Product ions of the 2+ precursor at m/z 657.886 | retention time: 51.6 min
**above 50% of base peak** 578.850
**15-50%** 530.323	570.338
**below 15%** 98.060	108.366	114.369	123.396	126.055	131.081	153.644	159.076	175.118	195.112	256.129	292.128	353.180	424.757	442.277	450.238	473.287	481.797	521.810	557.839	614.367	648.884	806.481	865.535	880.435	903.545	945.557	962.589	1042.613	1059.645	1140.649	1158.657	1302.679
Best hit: SAPPPPGLRPVAR [secure, 99%]
Formula: C59H99N19O15
Calculated monoisotopic mass: 1313.7568 Da
Intensity explained: 89%
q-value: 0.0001
Assignments: 578.850 [y11^2+] | 570.338 [y11-NH3^2+] | 530.323 [y10^2+] | 175.118 [y1] | 481.797 [y9^2+] | 521.810 [y10-NH3^2+] | 1059.645 [y10] | 962.589 [y9] | 473.287 [y9-NH3^2+] | 1042.613 [y10-NH3] | 256.129 [b3] | 945.557 [y9-NH3] | 1140.649 [b12] | 614.367 [y12^2+] | 195.112 [internal PP] | 353.180 [b4] | 865.535 [y8] | 648.884 [precursor-H2O^2+] | 131.081 [a2] | 442.277 [y4] | 424.757 [y8-NH3^2+] | 159.076 [b2] | 450.238 [b5]

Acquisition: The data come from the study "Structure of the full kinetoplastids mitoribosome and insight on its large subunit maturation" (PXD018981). Species listed for the study: Leishmania tarentolae and Trypanosoma cruzi cruzi. Digestion protease: trypsin. Tandem mass spectra were obtained on Q Exactive.